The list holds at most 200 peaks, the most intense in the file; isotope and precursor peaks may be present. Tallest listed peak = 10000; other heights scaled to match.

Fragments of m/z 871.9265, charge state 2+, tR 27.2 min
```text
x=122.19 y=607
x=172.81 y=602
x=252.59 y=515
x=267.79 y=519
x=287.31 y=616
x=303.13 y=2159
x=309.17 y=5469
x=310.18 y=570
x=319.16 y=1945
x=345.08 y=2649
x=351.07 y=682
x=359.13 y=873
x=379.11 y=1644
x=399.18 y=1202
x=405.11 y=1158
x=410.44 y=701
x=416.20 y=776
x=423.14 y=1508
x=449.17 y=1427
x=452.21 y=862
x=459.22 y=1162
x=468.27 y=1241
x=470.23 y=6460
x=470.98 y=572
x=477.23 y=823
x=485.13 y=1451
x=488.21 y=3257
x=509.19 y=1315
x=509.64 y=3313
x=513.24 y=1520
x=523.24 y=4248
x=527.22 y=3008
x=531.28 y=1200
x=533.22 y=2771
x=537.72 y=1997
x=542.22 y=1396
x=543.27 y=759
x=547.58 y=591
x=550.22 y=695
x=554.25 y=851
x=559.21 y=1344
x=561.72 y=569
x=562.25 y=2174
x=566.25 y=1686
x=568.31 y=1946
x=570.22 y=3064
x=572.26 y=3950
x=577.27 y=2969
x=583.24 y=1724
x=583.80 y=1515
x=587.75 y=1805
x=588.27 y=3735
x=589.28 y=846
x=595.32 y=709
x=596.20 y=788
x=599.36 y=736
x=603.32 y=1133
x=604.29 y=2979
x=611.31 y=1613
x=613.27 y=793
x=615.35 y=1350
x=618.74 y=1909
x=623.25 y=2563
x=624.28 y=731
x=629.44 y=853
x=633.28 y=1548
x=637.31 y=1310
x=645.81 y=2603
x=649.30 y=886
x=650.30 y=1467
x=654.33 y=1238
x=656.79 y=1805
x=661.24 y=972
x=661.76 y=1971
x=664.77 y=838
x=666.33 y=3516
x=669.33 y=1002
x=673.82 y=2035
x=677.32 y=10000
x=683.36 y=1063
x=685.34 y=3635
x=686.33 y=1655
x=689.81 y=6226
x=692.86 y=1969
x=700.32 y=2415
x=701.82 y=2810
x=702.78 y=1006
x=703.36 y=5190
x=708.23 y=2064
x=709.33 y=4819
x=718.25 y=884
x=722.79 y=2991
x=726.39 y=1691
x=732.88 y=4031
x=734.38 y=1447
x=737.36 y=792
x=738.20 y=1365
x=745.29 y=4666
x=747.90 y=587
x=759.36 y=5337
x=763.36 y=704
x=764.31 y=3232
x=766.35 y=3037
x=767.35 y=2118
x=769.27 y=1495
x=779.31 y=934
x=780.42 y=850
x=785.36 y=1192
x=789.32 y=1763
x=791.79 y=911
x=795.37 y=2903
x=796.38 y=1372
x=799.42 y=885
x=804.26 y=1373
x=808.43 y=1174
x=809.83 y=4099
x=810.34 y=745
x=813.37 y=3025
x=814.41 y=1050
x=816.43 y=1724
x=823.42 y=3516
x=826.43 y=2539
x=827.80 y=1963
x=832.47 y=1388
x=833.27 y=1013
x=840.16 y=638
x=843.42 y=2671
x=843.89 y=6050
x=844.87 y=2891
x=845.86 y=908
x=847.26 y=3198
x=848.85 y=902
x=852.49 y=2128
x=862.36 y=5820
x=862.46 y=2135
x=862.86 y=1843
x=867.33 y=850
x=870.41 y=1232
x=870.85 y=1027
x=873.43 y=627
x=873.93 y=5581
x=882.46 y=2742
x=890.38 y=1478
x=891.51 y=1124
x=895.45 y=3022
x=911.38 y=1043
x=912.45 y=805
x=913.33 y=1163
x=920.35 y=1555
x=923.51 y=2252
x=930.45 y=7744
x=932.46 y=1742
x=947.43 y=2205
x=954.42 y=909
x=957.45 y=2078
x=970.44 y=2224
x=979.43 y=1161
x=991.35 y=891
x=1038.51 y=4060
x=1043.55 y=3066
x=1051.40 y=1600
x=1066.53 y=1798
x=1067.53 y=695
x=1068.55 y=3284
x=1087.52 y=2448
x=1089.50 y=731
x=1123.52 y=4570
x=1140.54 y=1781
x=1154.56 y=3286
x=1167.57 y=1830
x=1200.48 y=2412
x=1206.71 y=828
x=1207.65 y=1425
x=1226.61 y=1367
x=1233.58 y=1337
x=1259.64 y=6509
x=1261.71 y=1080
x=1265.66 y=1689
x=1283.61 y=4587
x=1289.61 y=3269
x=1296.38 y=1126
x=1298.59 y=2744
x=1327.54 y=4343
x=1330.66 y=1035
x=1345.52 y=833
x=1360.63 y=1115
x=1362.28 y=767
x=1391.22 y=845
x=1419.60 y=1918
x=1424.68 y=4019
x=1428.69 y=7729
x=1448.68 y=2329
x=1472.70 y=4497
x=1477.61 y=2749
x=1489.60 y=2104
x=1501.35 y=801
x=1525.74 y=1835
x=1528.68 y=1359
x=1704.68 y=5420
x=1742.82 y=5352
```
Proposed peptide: EELEAQLGPVTQETQA - about even, 45%; or other - about even, 55%
Observed mass: 1741.838 Da
Peak assignments: 319.16 = y3 +TQA | 677.32 = y6 +TQE | 930.45 = y9 +GPV | 1043.55 = y10 +L | 572.26 = b5 | 700.32 = b6 +Q | 1066.53 = b10 | 1167.57 = b11 +T | 1424.68 = b13 +QE | 1525.74 = b14 +T | 759.36 = y7-NH3 | 912.45 = y9-H2O | 1154.56 = y11-NH3 | 554.25 = b5-H2O | 795.37 = b7-H2O | 796.38 = b7-H2O iso1 | 1067.53 = b10 iso1

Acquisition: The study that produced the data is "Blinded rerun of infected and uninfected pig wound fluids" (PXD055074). Taxonomy: Sus scrofa domesticus. Sample details: material: wound fluid from dressing; time: 24 hours post infection (day 1); extract: endogenous peptides (30 kDa filtrate). Proteolysis: trypsin. Note that the instrument was timsTOF HT.